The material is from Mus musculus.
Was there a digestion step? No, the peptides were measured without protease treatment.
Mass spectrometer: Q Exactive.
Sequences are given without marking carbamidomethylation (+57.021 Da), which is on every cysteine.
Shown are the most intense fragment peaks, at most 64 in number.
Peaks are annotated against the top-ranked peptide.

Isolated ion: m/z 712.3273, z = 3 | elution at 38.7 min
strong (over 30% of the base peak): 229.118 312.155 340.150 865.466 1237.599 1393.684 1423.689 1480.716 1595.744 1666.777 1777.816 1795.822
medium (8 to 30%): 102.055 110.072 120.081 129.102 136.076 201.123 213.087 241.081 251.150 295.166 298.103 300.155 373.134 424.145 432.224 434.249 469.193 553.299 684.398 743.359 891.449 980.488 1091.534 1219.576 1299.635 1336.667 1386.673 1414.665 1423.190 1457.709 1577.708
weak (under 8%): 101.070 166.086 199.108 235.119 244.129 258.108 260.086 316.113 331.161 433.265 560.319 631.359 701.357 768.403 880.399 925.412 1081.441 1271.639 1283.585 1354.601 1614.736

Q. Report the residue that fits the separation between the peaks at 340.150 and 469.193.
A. The peaks are 129.043 apart, matching glutamate (E) with residue mass 129.043.

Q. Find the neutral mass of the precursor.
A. 2133.960 Da, found by subtracting 1.00728 from the m/z and multiplying the difference by 3.

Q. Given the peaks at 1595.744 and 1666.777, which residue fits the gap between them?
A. That is a gap of 71.033, so it matches alanine (A) (residue mass 71.037).

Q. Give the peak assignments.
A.
m/z 295.166: y2
m/z 432.224: y3
m/z 560.319: y4
m/z 631.359: y5
m/z 865.466: y7
m/z 980.488: y8
m/z 1237.599: y10
m/z 1336.667: y11
m/z 1393.684: y12
m/z 1480.716: y13
m/z 1595.744: y14
m/z 1666.777: y15
m/z 1795.822: y16
m/z 241.081: b2
m/z 340.150: b3
m/z 469.193: b4
m/z 1091.534: y9-NH3
m/z 1219.576: y10-H2O
m/z 1777.816: y16-H2O
m/z 213.087: a2
m/z 312.155: a3
m/z 201.123: internal-EV-CO
m/z 229.118: internal-EV
m/z 235.119: internal-PH
m/z 244.129: internal-SGV
m/z 251.150: internal-HL
m/z 258.108: internal-EQ
m/z 260.086: internal-DSG
m/z 298.103: internal-EAD-H2O
m/z 300.155: internal-VEA
m/z 316.113: internal-EAD
m/z 373.134: internal-EQD
m/z 434.249: internal-PHAK
m/z 684.398: internal-PHAKHL
m/z 101.070: Q immonium
m/z 102.055: E immonium
m/z 110.072: H immonium
m/z 136.076: Y immonium

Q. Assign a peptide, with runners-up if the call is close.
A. [-17.0265]-QEVEADSGVEQDPHAKHLY
Posterior probability: 0.99

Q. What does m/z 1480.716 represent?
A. At m/z 1480.716: y13, corresponding to the last 13 residues (SGVEQDPHAKHLY), charge 1+.

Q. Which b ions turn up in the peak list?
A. b2, b3 and b4.

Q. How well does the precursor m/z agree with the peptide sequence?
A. m/z (calc) = 712.3274; error = -0.1 ppm.